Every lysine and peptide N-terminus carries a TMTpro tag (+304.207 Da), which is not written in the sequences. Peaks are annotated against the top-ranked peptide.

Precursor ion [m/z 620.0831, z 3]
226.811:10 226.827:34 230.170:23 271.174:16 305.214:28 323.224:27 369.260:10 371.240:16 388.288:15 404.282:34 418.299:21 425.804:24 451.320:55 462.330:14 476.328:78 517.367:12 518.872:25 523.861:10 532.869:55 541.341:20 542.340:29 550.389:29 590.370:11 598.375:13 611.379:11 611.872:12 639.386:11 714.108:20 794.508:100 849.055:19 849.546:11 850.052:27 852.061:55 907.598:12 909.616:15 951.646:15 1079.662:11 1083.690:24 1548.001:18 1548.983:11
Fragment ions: 451.320 is y1, 550.389 is y2, 794.508 is y4, 907.598 is y5, 369.260 is b1 2+, 425.804 is b2 2+, 951.646 is b3, 476.328 is b3 2+, 532.869 is b4 2+, 523.861 is b4-H2O 2+, 305.214 is tag ion
Ranked matches: {"KLTIPFVK": "99%"}
Chemical formula: C71[13C]21H155N13[15N]6O19
Monoisotopic mass: 1857.2273 Da
Explained intensity: 42%
Bonds covered: 6 of 7
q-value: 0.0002
Order taken from the database: P5-F6

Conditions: Digestion of the proteins employed trypsin. Spectra from Orbitrap Fusion Lumos.